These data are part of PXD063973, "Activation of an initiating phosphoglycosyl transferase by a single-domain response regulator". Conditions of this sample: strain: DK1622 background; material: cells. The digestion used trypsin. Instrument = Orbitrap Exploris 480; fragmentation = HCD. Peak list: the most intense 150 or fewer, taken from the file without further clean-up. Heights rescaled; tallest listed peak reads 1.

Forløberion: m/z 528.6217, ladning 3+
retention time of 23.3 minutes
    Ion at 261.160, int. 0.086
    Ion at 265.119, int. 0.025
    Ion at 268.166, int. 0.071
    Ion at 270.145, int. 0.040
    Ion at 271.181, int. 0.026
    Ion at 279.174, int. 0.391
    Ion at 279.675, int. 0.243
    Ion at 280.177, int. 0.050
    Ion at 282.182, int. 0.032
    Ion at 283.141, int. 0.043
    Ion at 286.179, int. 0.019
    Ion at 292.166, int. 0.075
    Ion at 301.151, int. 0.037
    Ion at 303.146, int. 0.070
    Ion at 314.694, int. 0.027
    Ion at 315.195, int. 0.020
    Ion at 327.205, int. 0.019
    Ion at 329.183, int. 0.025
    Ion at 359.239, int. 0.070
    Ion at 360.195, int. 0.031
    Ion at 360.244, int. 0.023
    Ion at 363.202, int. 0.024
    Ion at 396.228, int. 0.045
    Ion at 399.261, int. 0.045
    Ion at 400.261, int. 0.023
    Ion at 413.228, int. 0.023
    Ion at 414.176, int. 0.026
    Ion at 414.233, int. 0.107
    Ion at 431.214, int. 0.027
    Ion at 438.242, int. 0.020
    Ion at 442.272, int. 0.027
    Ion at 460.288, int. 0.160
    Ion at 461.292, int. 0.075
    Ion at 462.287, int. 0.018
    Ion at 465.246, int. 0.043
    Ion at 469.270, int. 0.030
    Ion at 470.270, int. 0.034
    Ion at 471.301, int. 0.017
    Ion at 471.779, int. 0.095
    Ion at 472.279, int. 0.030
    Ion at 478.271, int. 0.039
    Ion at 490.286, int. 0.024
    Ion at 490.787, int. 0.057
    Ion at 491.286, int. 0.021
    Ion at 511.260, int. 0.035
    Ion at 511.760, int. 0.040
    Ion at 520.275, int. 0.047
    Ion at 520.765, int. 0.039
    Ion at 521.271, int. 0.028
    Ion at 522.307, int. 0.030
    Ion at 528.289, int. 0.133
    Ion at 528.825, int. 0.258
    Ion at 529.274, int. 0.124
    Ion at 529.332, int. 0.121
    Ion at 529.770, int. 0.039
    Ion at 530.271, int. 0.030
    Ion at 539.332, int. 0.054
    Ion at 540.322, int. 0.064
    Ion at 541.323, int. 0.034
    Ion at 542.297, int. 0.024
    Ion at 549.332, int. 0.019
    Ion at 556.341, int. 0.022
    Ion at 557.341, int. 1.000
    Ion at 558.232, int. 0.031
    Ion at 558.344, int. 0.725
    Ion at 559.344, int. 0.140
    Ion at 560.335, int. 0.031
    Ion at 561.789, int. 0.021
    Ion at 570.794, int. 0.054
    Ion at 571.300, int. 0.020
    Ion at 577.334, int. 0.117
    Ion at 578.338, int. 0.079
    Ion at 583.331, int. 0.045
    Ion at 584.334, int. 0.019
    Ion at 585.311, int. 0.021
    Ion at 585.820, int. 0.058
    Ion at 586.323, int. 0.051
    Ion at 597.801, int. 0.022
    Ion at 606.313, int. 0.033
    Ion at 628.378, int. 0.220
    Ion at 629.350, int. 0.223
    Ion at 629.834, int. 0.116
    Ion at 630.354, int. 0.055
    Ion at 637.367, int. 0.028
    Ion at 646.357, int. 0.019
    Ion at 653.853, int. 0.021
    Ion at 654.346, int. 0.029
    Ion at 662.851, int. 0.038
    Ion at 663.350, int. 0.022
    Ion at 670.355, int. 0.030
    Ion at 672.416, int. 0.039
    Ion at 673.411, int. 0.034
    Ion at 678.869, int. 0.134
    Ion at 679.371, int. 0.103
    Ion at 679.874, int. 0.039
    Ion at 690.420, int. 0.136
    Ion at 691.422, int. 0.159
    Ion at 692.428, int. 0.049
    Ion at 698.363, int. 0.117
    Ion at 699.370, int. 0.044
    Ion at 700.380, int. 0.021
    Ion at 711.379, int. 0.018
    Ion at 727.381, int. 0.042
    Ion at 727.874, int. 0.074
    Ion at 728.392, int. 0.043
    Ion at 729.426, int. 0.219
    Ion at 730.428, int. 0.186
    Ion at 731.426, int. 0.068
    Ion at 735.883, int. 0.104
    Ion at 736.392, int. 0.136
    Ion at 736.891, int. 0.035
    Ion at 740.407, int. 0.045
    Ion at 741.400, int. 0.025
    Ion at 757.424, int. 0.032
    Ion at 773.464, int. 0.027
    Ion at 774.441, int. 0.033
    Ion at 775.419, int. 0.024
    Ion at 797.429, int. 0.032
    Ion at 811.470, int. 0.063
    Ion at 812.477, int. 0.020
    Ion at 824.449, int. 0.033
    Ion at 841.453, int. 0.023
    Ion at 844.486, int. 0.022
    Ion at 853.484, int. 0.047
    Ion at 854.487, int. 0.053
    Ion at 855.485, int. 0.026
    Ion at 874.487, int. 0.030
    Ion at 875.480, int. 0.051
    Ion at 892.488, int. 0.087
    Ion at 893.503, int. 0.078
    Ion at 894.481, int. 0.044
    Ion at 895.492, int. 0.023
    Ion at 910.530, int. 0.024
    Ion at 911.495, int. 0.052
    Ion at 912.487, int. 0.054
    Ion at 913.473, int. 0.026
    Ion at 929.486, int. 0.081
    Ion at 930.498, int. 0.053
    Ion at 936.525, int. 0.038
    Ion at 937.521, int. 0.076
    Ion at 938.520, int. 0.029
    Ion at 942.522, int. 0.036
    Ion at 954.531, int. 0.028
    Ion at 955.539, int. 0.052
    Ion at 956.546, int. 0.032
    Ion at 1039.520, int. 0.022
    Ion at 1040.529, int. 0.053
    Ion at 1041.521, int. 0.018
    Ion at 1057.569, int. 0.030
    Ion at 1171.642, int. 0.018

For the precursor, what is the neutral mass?
From (m/z − 1.00728) × 3 we get 1582.843 Da.

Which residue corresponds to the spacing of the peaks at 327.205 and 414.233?
Taking the difference yields 87.028, in agreement with serine (S), residue mass 87.032.

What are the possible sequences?
INVSLQGDKVVQFH 0.99

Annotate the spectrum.
NVS-H2O internal = 283.141; NVS internal = 301.151; y2 = 303.146; b3 = 327.205; SLQ internal = 329.183; b4-H2O = 396.228; y3-NH3 = 414.176; b4 = 414.233; y8++ = 465.246; b9++ = 478.271; y9-H2O++ = 520.275; y9-NH3++ = 520.765; y9-NH3++ isotope = 521.271; b11++ = 577.334; y10++ = 585.820; y10++ isotope = 586.323; y5 = 629.350; y5 isotope = 630.354; b6-H2O = 637.367; y12-NH3++ = 670.355; y12++ = 678.869; y12++ isotope = 679.371; y12++ 2nd isotope = 679.874; y13-NH3++ = 727.381; y13++ = 735.883; y13++ isotope = 736.392; y13++ 2nd isotope = 736.891; y6-NH3 = 740.407; y6 = 757.424; y8 = 929.486; b9-H2O = 937.521; b9-H2O isotope = 938.520; b9 = 955.539; b9 isotope = 956.546; y9-H2O = 1039.520; y9-NH3 = 1040.529

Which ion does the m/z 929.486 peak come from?
At m/z 929.486: y8, corresponding to the last 8 residues (GDKVVQFH), charge 1+.

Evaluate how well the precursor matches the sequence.
Compared with the calculated m/z (528.6229), the error amounts to -2.2 ppm.

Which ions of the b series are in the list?
b3, b4, b9 and b11.